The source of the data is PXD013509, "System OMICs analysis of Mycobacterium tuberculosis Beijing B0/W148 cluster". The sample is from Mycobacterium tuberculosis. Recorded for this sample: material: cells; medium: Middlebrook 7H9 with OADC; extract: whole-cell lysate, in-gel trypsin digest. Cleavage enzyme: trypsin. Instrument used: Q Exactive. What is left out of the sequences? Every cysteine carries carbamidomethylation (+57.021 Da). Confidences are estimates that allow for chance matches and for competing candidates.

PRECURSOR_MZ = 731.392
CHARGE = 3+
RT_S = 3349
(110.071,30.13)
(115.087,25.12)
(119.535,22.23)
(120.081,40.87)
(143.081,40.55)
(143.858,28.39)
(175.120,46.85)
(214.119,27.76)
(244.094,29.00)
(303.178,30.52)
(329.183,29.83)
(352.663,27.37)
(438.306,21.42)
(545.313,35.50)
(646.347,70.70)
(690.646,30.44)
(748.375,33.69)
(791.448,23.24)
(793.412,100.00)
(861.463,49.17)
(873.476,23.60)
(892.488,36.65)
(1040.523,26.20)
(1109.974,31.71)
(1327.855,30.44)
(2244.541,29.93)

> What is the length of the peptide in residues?
Number of residues: 20.

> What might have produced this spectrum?
AAAFIHHLPVDQVFTLEAGR (0.99)

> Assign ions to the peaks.
793.41 y7
646.35 y6
861.46 b8
175.12 y1
120.08 imm. F
143.08 b2
892.49 y8
545.31 y5
748.38 b7
303.18 y3
110.07 imm. H
244.09 internal DQ
214.12 b3
115.09 a2